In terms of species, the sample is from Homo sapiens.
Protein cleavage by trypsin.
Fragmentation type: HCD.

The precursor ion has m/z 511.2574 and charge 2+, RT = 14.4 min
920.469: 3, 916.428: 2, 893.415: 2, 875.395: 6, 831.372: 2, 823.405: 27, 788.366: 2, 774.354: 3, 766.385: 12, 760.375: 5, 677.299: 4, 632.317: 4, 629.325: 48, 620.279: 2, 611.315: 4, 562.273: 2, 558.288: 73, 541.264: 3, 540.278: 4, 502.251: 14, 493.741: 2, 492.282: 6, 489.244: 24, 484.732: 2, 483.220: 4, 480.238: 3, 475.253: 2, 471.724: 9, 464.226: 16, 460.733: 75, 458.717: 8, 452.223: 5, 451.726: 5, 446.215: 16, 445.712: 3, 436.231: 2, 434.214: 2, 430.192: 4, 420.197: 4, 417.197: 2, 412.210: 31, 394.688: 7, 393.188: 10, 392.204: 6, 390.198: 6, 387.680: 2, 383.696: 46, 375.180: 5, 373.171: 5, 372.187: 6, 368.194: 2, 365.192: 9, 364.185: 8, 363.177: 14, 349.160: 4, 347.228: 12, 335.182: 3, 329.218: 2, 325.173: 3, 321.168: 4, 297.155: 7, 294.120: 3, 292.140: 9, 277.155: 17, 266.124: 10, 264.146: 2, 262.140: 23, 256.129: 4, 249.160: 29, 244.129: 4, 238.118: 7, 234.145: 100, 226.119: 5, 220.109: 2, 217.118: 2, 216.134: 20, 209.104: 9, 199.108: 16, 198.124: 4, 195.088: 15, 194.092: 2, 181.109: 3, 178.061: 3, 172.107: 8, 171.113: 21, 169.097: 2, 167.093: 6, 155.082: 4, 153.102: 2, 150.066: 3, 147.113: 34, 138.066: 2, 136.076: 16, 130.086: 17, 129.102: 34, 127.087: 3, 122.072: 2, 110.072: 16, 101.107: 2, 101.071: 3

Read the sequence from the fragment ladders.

Taking the precursor at m/z 511.2574 with its charge of 2+, we get a neutral mass of 1020.500 Da.

y ladder (C-terminus first), start = water + proton (19.018):
y1 147.113: +128.095 = K
y2 262.140: +115.027 = D
y3 390.198: +128.058 = Q
y5 558.288: +168.090 = possibly A + P
y6 629.325: +71.037 = A
y7 766.385: +137.060 = H
y8 823.405: +57.020 = G
Taking the last y ion from MH+ leaves 198.10 = possibly P + T

Series: b; read from: N-terminus; start: a proton (1.007):
b2 199.108: +198.101 = possibly P + T
b3 256.129: +57.021 = G
b4 393.188: +137.059 = H
b5 464.226: +71.038 = A
b7 632.317: +168.091 = possibly A + P
b8 760.375: +128.058 = Q
b9 875.395: +115.020 = D
The last b ion falls 128.10 short of MH+ minus water, which corresponds to K

The steps fix [198.101 Da]GHA[168.091 Da]QDK, where a mass stands for residues that they leave open.

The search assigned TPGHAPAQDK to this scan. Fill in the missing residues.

198.101: TP, 198.100 by calculation
168.091: PA, 168.090 by calculation
Calculated mass 1020.499 Da; observed 1020.500 Da.

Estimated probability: 0.99
Explained peaks: 460.73 -> y9^2+, 558.29 -> y5, 629.33 -> y6, 383.70 -> y7^2+, 129.10 -> y1-H2O, 147.11 -> y1, 412.21 -> y8^2+, 823.41 -> y8, 262.14 -> y2, 171.11 -> a2, 130.09 -> y1-NH3, 464.23 -> b5, 199.11 -> b2, 446.22 -> b5-H2O, 110.07 -> H immonium, 195.09 -> GH internal, 363.18 -> PGHA internal, 502.25 -> p-H2O^2+, 766.39 -> y7, 393.19 -> b4, 266.12 -> GHA internal, 209.10 -> HA internal, 365.19 -> a4, 292.14 -> PGH internal, 297.16 -> PAQ internal, 238.12 -> b3-H2O, 390.20 -> y3, 167.09 -> GH-CO internal, 372.19 -> y3-H2O, 875.40 -> b9, 375.18 -> b4-H2O, 452.22 -> y9-NH3^2+, 373.17 -> y3-NH3, 451.73 -> y9-H2O^2+, 760.38 -> b8, 244.13 -> y2-H2O, 540.28 -> y5-H2O, 155.08 -> PG internal, 256.13 -> b3, 632.32 -> b7, 611.32 -> y6-H2O, 541.26 -> y5-NH3, 127.09 -> PG-CO internal, 101.07 -> Q immonium, 181.11 -> HA-CO internal, 368.19 -> APAQ internal, 101.11 -> K immonium, 169.10 -> AP internal, 436.23 -> a5